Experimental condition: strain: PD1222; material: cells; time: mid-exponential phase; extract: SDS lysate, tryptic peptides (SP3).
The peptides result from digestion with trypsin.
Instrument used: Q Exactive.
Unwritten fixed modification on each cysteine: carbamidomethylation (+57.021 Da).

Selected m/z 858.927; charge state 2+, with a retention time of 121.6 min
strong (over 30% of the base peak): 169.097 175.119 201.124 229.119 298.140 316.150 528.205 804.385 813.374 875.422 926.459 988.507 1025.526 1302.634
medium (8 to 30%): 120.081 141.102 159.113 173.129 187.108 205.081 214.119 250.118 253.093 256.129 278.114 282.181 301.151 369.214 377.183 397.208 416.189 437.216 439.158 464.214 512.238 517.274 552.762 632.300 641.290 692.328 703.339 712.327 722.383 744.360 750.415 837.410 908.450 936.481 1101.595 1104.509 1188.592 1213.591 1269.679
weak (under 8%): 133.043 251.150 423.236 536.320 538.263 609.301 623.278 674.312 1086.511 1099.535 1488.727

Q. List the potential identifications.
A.
- DLSVNYVLTALHDADA [0.99]

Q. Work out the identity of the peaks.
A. int(SV-CO) 159.113, int(SV-H2O) 169.097, int(SV) 187.108, a2 201.124, y2 205.081, int(VN) 214.119, b2 229.119, int(NY-CO) 250.118, int(LH) 251.150, int(HD) 253.093, int(NY) 278.114, b3-H2O 298.140, int(SVN) 301.151, b3 316.150, int(VNY) 377.183, b4-H2O 397.208, int(TALH) 423.236, int(ALHD) 437.216, int(HDAD) 439.158, int(SVNY) 464.214, b5-NH3 512.238, y5 528.205, y6-H2O 623.278, y6 641.290, b6-H2O 674.312, b6 692.328, y7 712.327, y8 813.374, y9-H2O 908.450, y9 926.459, b9-NH3 988.507, y10 1025.526, y11 1188.592, y12 1302.634, y14 1488.727
Probably mixed in: SLPGFNNTLCLSPALIATADNIDR (3+), giving y1 175.119, y4 517.274, y5 632.300, y6 703.339, y7 804.385, y8 875.422, y10 1101.595, b10 1104.509, y12 1269.679